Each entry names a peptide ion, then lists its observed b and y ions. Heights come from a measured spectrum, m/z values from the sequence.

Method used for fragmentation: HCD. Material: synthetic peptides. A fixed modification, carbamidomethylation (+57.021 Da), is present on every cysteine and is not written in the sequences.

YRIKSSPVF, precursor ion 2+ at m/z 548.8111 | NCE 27
166.086 7 y_1+
265.155 2 y_2+
320.172 3 b_2+
362.207 13 y_3+
368.211 2 b_6++
416.737 17 b_7++
433.256 2 b_3+
449.239 3 y_4+
466.272 100 b_8++
561.351 9 b_4+
648.383 4 b_5+
735.415 23 b_6+
777.451 3 y_7+
931.536 6 b_8+

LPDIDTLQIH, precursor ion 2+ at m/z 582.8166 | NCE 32
156.077 65 y_1+
211.144 8 b_2+
269.161 28 y_2+
326.171 34 b_3+
397.219 7 y_3+
439.255 4 b_4+
510.303 7 y_4+
526.275 100 y_9++
554.282 8 b_5+
611.351 19 y_5+
655.330 11 b_6+
726.378 42 y_6+
839.462 27 y_7+
896.472 12 b_8+
954.489 49 y_8+
1051.542 14 y_9+

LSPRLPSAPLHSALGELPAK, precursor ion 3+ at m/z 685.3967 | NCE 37
147.113 38 y_1+
201.123 10 b_2+
218.150 20 y_2+
315.203 100 y_3+
428.287 20 y_4+
454.277 8 b_4+
460.272 8 b_9++
567.361 5 b_5+
585.343 20 b_11++
614.351 14 y_6+
628.859 32 b_12++
664.378 17 b_13++
720.920 9 b_14++
727.435 14 y_7+
749.430 17 b_15++
751.446 6 b_7+
798.472 16 y_8+
800.956 3 y_16++
813.952 35 b_16++
822.483 57 b_8+
870.494 7 b_17++
885.504 30 y_9+
919.536 7 b_9+
1032.620 63 b_10+
1169.679 6 b_11+

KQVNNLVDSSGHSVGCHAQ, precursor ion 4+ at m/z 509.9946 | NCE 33
147.076 100 y_1+
218.114 11 y_2+
257.161 1 b_2+
258.105 4 y_4++
292.661 10 b_5++
349.203 4 b_6++
355.172 6 y_3+
356.229 5 b_3+
448.196 6 y_8++
470.272 6 b_4+
476.706 4 y_9++
489.251 5 b_14+++
520.222 9 y_10++
563.738 15 y_11++
572.225 9 y_5+
584.315 52 b_5+
621.252 48 y_12++
670.786 20 y_13++
671.293 22 y_6+
697.399 24 b_6+
758.325 10 y_7+
895.384 2 y_8+

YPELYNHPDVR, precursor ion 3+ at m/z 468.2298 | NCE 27
175.119 14 y_1+
243.637 24 y_4++
261.123 14 b_2+
274.187 100 y_2+
312.167 10 y_5++
369.188 8 y_6++
389.214 4 y_3+
390.166 6 b_3+
450.720 22 y_7++
486.267 59 y_4+
503.250 4 b_4+
507.262 39 y_8++
571.783 53 y_9++
620.309 88 y_10++
623.326 14 y_5+
737.369 14 y_6+
780.356 6 b_6+
900.432 10 y_7+
917.415 2 b_7+
1013.516 6 y_8+

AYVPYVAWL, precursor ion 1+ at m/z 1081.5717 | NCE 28
235.108 14 b_2+
318.181 10 y_2+
334.176 14 b_3+
389.218 3 y_3+
431.229 100 b_4+
488.287 5 y_4+
594.292 42 b_5+
693.361 25 b_6+
748.403 71 y_6+
764.398 23 b_7+
847.471 7 y_7+
950.477 11 b_8+

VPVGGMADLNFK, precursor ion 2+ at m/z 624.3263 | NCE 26
147.113 2 y_1+
197.128 25 b_2+
294.181 3 y_2+
296.197 6 b_3+
353.218 3 b_4+
408.224 2 y_3+
410.240 1 b_5+
521.308 7 y_4+
526.266 2 y_10++
541.280 2 b_6+
574.792 100 y_11++
636.335 3 y_5+
707.372 6 y_6+
727.344 4 b_8+
838.413 3 y_7+
895.434 7 y_8+
952.456 43 y_9+
954.471 2 b_10+
1051.524 23 y_10+
1101.540 1 b_11+
1148.577 5 y_11+

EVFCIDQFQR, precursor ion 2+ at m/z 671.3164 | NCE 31
175.119 15 y_1+
229.118 32 b_2+
303.178 11 y_2+
376.187 6 b_3+
450.246 19 y_3+
483.727 10 y_7++
536.217 6 b_4+
557.261 12 y_8++
578.305 40 y_4+
693.331 100 y_5+
806.416 89 y_6+
966.446 82 y_7+
1113.515 64 y_8+

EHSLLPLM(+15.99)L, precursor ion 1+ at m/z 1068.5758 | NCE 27
279.137 13 y_2+
354.141 10 b_3+
467.225 34 b_4+
489.274 100 y_4+
580.309 91 b_5+
602.358 23 y_5+
677.362 9 b_6+
937.481 10 b_8+
939.533 8 y_8+

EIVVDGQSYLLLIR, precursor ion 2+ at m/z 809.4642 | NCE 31
175.119 10 y_1+
243.134 61 b_2+
288.203 12 y_2+
342.202 39 b_3+
401.287 18 y_3+
441.271 4 b_4+
514.371 11 y_4+
556.298 2 b_5+
627.455 10 y_5+
638.867 2 y_11++
790.519 16 y_6+
877.551 42 y_7+
1005.609 11 y_8+
1062.631 47 y_9+
1177.658 100 y_10+
1276.726 63 y_11+
1375.794 20 y_12+

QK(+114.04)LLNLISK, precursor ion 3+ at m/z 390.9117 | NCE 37
147.113 51 y_1+
234.145 100 y_2+
347.229 29 y_3+
371.204 7 b_2+
460.313 12 y_4+
484.288 12 b_3+
574.356 6 y_5+
711.415 5 b_5+

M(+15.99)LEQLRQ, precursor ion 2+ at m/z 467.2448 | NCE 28
147.076 10 y_1+
261.127 22 b_2+
303.178 17 y_2+
390.169 12 b_3+
394.210 4 b_6++
416.262 12 y_3+
544.320 46 y_4+
673.363 100 y_5+
786.447 26 y_6+

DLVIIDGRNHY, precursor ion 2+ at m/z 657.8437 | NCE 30
182.081 2 y_1+
229.118 100 b_2+
319.140 6 y_2+
323.656 2 y_5++
328.187 92 b_3+
381.170 2 y_6++
433.183 1 y_3+
437.712 10 y_7++
441.271 20 b_4+
494.254 28 y_8++
543.788 22 y_9++
554.355 2 b_5+
567.307 8 b_10++
600.330 4 y_10++
646.306 37 y_5+
669.382 1 b_6+
761.333 48 y_6+
874.417 79 y_7+
882.504 2 b_8+
987.501 61 y_8+
996.547 7 b_9+
1086.569 12 y_9+

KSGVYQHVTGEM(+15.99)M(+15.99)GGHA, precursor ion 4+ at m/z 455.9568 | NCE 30
216.134 3 b_2+
227.114 28 y_2+
244.600 10 y_5++
284.135 10 y_3+
318.117 16 y_6++
341.157 80 y_4+
372.224 5 b_4+
400.706 30 b_7++
445.212 3 b_12+++
450.240 24 b_8++
488.192 52 y_5+
500.764 18 b_9++
529.275 47 b_10++
535.287 8 b_5+
593.796 100 b_11++
663.346 15 b_6+
667.314 12 b_12++
800.405 14 b_7+
899.473 6 b_8+
922.339 3 y_9+
1000.521 2 b_9+